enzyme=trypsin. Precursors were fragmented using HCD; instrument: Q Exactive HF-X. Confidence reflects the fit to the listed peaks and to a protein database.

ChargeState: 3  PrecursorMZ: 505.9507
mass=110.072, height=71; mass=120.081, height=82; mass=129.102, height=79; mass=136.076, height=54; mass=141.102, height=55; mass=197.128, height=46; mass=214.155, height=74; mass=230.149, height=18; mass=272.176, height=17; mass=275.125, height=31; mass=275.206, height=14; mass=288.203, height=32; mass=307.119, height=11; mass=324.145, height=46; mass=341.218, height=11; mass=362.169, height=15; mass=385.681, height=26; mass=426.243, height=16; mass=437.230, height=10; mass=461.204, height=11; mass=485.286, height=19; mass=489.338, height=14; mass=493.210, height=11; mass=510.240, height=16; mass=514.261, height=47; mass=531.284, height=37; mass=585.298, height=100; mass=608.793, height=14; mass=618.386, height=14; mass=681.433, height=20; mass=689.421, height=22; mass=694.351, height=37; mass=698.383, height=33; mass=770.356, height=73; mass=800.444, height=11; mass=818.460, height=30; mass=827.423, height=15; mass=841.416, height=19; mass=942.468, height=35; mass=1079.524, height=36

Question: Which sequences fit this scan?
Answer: RELDAIEAELTKK, probability 0.99

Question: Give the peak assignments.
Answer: y1-H2O (129.102); y2 (275.206); y4 (489.338); b4 (514.261); b5 (585.298); y5 (618.386); y6 (689.421); b6 (698.383); y7-H2O (800.444); y7 (818.460); b7 (827.423)

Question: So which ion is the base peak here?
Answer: m/z 585.298 is b5: the first 5 residues (RELDA), charge 1+.

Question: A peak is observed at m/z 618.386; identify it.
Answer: The annotation at m/z 618.386 is y5, which stands for the last 5 residues (ELTKK), charge 1+.

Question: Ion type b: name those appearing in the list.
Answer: b4, b5, b6 and b7.